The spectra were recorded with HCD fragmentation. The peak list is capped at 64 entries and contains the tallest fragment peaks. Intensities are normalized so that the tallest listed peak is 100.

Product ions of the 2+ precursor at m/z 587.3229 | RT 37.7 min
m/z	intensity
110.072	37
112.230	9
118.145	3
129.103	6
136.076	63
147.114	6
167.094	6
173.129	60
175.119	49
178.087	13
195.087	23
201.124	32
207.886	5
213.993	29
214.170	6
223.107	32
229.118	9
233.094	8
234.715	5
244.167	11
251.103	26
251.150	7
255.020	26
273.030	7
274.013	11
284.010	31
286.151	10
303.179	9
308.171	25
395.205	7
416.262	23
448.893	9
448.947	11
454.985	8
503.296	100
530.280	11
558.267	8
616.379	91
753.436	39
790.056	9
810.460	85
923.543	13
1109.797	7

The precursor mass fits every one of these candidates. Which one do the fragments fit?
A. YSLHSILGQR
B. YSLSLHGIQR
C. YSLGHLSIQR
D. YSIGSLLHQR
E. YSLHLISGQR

C
Number of matched b and y ions: 5 for A, 6 for B, 10 for C, 6 for D and 5 for E.

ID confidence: confident
Peak identities:
503.296 → y4
616.379 → y5
810.460 → y7
136.076 → imm Y
173.129 → SL-CO internal
175.119 → y1
753.436 → y6
110.072 → imm H
201.124 → SL internal
223.107 → a2
251.103 → b2
308.171 → LGH internal
416.262 → y3
195.087 → GH internal
923.543 → y8
286.151 → y2-NH3
303.179 → y2
558.267 → b5
233.094 → b2-H2O
251.150 → HL internal
395.205 → SLGH internal
167.094 → GH-CO internal